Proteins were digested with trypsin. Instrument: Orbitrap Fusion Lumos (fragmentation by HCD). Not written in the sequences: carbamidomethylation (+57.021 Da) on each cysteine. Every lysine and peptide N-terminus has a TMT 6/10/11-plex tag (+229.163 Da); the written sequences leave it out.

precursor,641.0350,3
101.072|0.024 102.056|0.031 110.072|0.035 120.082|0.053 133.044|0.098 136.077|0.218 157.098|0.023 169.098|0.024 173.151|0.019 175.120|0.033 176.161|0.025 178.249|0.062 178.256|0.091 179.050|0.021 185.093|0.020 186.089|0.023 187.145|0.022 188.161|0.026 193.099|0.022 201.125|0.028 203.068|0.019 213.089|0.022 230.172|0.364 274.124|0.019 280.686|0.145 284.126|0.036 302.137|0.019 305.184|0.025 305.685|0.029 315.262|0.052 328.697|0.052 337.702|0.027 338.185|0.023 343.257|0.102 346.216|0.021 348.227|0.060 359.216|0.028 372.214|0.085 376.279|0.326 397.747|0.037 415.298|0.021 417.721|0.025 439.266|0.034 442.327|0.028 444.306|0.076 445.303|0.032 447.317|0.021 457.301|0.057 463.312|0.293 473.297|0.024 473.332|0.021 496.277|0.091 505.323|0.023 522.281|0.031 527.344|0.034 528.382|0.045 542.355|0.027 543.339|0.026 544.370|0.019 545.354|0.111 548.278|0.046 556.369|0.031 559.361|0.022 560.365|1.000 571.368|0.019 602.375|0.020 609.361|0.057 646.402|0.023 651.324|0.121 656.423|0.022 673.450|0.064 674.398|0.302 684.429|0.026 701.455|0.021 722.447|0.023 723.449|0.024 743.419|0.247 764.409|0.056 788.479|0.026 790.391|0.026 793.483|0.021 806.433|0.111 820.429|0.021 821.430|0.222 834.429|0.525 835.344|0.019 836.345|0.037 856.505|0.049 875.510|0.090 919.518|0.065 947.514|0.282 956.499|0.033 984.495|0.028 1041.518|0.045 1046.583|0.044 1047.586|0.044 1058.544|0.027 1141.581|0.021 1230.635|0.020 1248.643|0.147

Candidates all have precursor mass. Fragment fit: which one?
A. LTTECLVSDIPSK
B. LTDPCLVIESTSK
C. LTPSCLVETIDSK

Answer: A (LTTECLVSDIPSK). Ion matches (b and y): 15 for A, 4 for B and 5 for C.

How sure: 0.99
Fragment ions: 560.365 = y3, 834.429 = b5, 230.172 = tag ion, 376.279 = y1, 674.398 = b4, 463.312 = y2, 947.514 = b6, 1248.643 = b9, 280.686 = y3++, 545.354 = b3, 806.433 = a5, 343.257 = b1, 133.044 = imm(C(cam)), 875.510 = y6, 444.306 = b2, 919.518 = a6, 673.450 = y4, 315.262 = a1, 1047.586 = b7 isotope, 1046.583 = b7, 284.126 = internal-VSD-H2O, 527.344 = b3-H2O, 445.303 = y2-H2O, 102.056 = imm(E), 542.355 = y3-H2O, 788.479 = y5, 543.339 = y3-NH3, 157.098 = internal-PS-CO, 646.402 = a4, 656.423 = y4-NH3, 1230.635 = b9-H2O, 185.093 = internal-PS, 203.068 = internal-SD, 302.137 = internal-VSD, 274.124 = internal-CL